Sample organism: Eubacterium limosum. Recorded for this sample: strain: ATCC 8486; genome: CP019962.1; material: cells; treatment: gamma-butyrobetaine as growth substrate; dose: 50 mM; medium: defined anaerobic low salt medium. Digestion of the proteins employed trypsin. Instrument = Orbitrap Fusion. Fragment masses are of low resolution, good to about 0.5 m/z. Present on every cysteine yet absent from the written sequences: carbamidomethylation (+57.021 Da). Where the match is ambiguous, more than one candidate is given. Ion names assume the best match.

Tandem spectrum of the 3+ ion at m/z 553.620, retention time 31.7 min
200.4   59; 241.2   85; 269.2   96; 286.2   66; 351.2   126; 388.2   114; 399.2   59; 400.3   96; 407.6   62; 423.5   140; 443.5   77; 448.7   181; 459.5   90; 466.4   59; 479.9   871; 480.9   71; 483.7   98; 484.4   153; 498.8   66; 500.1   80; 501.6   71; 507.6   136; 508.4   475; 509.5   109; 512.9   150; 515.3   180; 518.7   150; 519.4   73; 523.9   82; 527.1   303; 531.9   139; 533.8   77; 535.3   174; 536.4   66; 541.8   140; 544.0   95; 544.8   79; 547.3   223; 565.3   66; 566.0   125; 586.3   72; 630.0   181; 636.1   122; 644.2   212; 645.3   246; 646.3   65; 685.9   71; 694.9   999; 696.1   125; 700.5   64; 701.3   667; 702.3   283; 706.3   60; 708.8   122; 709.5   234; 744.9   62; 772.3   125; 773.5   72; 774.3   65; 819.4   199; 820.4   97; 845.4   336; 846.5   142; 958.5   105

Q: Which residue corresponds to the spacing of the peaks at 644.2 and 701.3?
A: Delta = 57.1; match: glycine (G) (residue mass 57.0).

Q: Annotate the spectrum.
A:
- y3, 400.3
- y4, 515.3
- y5, 644.2
- y6, 701.3
- y6^2+, 351.2
- y7^2+, 407.6
- y13^2+, 744.9
- b6, 645.3
- b7, 774.3
- b7^2+, 388.2
- b8, 845.4
- b9, 958.5
- b9^2+, 479.9
- b10^2+, 508.4
- y2-NH3, 286.2
- b6 isotope, 646.3
- y6 isotope, 702.3
- b8 isotope, 846.5

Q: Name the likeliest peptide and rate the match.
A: AVTM[Oxidation]LIEAIGEDPQR, probability 99%